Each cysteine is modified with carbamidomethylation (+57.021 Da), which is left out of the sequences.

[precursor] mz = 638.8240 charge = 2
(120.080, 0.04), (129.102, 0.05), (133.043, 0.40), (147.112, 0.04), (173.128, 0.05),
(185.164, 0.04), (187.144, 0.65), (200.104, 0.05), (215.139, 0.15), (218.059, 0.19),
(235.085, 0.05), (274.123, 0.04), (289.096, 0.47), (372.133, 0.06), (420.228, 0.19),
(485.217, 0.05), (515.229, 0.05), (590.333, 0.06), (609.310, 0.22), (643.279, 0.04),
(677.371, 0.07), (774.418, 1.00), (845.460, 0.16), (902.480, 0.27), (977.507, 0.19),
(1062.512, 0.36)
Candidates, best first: {"TLCGAPSGICLK": "99%"}
Modifications: only the fixed ones
Calculated monoisotopic mass: 1275.6315 Da
Error: +1.5 ppm
Bond coverage: 8 of 11
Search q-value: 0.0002
Taxon: Canis lupus
Neutral mass: 1275.633 Da
Residues the ladder does not order: T1-L2, G8-I9, C10-L11
Marked peaks:
  129.102 y1-H2O
  133.043 imm. C(cam)
  147.112 y1
  187.144 a2
  215.139 b2
  218.059 internal CG
  274.123 internal LC
  289.096 internal CGA
  420.228 y3
  485.217 b5-H2O
  515.229 internal PSGIC
  590.333 y5
  677.371 y6
  774.418 y7
  845.460 y8
  902.480 y9
  1062.512 y10

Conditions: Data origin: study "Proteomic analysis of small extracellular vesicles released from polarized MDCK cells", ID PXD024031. The sample is from Canis lupus familiaris. Serum-free media cleared by stepwise centrifugation and 0.22 µm filtration; sEVs pelleted by ultracentrifugation (P100); TCA precipitation; DTT/iodoacetic acid; trypsin; SCX and C18 tip cleanup; EASY-nLC 1200 with Q Exactive Plus, data-dependent MS/MS. Conditions of this sample: strain: MDCK; material: small extracellular vesicles (100,000 g pellet) from conditioned medium; medium: culture medium without fetal bovine serum. Digestion enzyme: trypsin.